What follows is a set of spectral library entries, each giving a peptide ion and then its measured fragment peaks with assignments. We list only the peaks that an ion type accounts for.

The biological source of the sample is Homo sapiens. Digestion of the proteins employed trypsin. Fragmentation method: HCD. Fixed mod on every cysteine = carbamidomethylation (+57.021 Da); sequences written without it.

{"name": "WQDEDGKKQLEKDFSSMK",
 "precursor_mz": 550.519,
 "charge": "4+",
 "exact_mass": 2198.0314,
 "ms2": [[104.054, 58, "Imm-M"], [120.082, 272, "Imm-F"], [129.103, 575, "y1-H2O"], [130.087, 174, "y1-NH3"], [147.114, 266, "y1"], [159.093, 1000, "Imm-W"], [298.120, 139, "b2-NH3"], [315.145, 45, "b2"], [413.149, 49, "b3-NH3"], [421.709, 128, "y7++"], [452.217, 54, "y4"], [509.275, 358, "y13+++"], [546.263, 399, "prec-NH3++++"], [546.511, 300, "prec-NH3++++ M+1"], [547.624, 103, "y14+++"], [590.632, 57, "y15+++"], [598.295, 56, "y10-NH3++"], [599.292, 101, "y5"], [628.975, 247, "y16+++"], [629.309, 358, "y16+++ M+1"], [670.850, 88, "y11++"], [671.662, 123, "y17+++"], [714.314, 136, "y6"], [820.921, 113, "y14++"], [842.415, 117, "y7"]]}
Reliability: 0.99

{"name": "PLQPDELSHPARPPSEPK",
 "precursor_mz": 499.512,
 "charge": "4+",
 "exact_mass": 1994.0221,
 "ms2": [[101.070, 224, "Imm-Q"], [110.071, 464, "Imm-H"], [129.102, 358, "y1-H2O"], [130.086, 227, "y1-NH3"], [147.112, 389, "y1"], [183.148, 1000, "a2"], [187.108, 117, "y3++"], [211.143, 551, "b2"], [213.087, 116, "PD internal"], [225.099, 146, "SH internal"], [235.119, 193, "HP internal"], [242.149, 187, "LQ internal"], [244.165, 750, "y2"], [339.200, 411, "b3"], [489.770, 757, "y9++"], [552.946, 867, "y15+++"], [558.297, 184, "y10++"], [584.623, 185, "b16+++"], [601.814, 276, "y11++"], [722.880, 173, "y13++"], [780.395, 255, "y14++"], [828.917, 615, "y15++"]]}
Reliability: 0.99

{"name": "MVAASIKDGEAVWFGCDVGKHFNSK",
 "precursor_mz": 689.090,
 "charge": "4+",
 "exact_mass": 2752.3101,
 "ms2": [[104.054, 226, "Imm-M"], [120.082, 136, "Imm-F"], [129.103, 217, "y1-H2O"], [159.093, 396, "Imm-W"], [203.123, 1000, "a2"], [230.116, 57, "AAS internal"], [231.118, 343, "b2"], [302.154, 92, "b3"], [348.192, 85, "y3"], [495.256, 90, "y4"], [624.798, 162, "y11++"], [632.310, 111, "y5"], [698.332, 250, "y12++"], [791.371, 248, "y13++"], [817.438, 117, "y7"], [841.749, 227, "y23+++"], [842.079, 404, "y23+++ M+1"], [916.502, 77, "y8"], [1026.969, 60, "y18++"], [1027.471, 112, "y18++ M+1"], [1073.527, 78, "b11"], [1248.587, 142, "y11"], [1395.644, 59, "y12"]]}
Reliability: 0.99

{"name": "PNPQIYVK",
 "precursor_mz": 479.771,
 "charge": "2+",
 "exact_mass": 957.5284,
 "ms2": [[129.102, 120, "y1-H2O"], [130.086, 124, "y1-NH3"], [136.075, 158, "Imm-Y"], [147.113, 286, "y1"], [184.108, 390, "a2"], [195.076, 57, "b2-NH3"], [198.122, 41, "PQ-CO internal"], [212.102, 769, "b2"], [226.118, 251, "PQ internal"], [246.180, 123, "y2"], [339.201, 226, "PQI internal"], [340.161, 78, "NPQ internal"], [374.222, 247, "y6++"], [409.244, 133, "y3"], [420.190, 55, "b4-NH3"], [431.245, 33, "y7++"], [437.215, 60, "b4"], [453.248, 38, "NPQI internal"], [502.265, 186, "PQIY internal"], [522.327, 122, "y4"], [550.299, 98, "b5"], [601.331, 144, "PQIYV internal"], [650.386, 92, "y5"], [747.437, 1000, "y6"], [861.481, 347, "y7"]]}
Reliability: 0.99

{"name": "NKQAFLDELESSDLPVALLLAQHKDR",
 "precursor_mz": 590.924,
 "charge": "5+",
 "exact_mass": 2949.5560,
 "ms2": [[102.056, 137, "Imm-E"], [120.082, 294, "Imm-F"], [157.135, 46, "AL-CO internal"], [169.135, 204, "PV-CO internal"], [175.120, 142, "y1"], [185.129, 63, "AL internal"], [197.130, 159, "PV internal"], [201.124, 53, "LD-CO internal"], [215.140, 150, "EL-CO internal"], [217.083, 81, "ES internal"], [229.120, 70, "LD internal"], [243.137, 94, "EL internal"], [245.078, 185, "DE internal"], [268.167, 132, "PVA internal"], [272.089, 93, "SSD-H2O internal"], [290.100, 154, "SSD internal"], [290.147, 46, "y2"], [298.214, 46, "ALL internal"], [358.162, 109, "LDE internal"], [371.206, 48, "b3"], [377.703, 58, "y6++"], [381.252, 92, "LPVA internal"], [409.216, 51, "b7++"], [418.244, 56, "y3"], [419.144, 50, "ESSD internal"], [434.246, 152, "y7++"], [442.244, 134, "b4"], [454.276, 369, "y12+++"], [487.209, 50, "DELE internal"], [490.788, 179, "y8++"], [494.338, 49, "PVALL internal"], [547.330, 156, "y9++"], [555.307, 117, "y4"], [572.288, 80, "b5-NH3"], [582.851, 495, "y10++"], [589.312, 211, "b5"], [632.383, 182, "y11++"], [680.910, 1000, "y12++"], [683.358, 96, "y5"], [702.398, 135, "b6"], [737.457, 81, "y13++"], [739.344, 68, "b13++"], [754.400, 267, "y6"], [794.966, 120, "y14++"], [817.423, 106, "b7"], [838.481, 74, "y15++"], [838.984, 98, "y15++ M+1"], [867.484, 231, "y7"], [882.001, 172, "y16++"], [946.473, 263, "b8"], [980.569, 161, "y8"], [1059.550, 56, "b9"], [1093.653, 57, "y9"], [1164.692, 69, "y10"], [1360.815, 47, "y12"]]}
Reliability: 0.99